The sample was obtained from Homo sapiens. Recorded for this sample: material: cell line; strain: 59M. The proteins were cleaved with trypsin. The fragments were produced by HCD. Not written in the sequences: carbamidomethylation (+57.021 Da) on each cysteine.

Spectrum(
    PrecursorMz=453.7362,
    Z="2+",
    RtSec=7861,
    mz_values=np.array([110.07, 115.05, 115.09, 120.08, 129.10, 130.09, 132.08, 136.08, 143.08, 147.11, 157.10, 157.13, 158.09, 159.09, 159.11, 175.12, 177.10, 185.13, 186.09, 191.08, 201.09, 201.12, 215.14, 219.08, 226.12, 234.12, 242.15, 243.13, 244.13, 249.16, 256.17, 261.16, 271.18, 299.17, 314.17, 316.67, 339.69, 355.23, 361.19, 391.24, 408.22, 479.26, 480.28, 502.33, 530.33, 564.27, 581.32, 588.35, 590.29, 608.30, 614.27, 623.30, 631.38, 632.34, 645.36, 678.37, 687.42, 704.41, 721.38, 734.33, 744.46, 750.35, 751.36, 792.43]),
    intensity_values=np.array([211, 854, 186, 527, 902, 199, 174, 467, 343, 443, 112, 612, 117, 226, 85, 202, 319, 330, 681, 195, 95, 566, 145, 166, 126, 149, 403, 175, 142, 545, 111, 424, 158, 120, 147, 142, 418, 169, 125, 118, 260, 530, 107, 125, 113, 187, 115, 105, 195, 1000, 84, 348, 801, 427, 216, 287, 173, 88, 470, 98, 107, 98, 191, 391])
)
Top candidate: [Carbamyl]-AAIEAFNK [99%]
Explained intensity: 40%; Protein match: Signal recognition particle subunit SRP68 (SRP68, Q9UHB9); Protein's organism: Homo sapiens; Order taken from the database: none
Identified fragments: y1 (147.11), y2 (261.16), y3 (408.22), y4 (479.26), y5 (608.30), y6^2 (361.19), y7 (792.43), b1 (115.05), b2 (186.09), b3 (299.17), y1-H2O (129.10), y1-NH3 (130.09), y2-NH3 (244.13), y5-H2O (590.29), a2 (158.09), a3 (271.18), int AIE (314.17), imm F (120.08)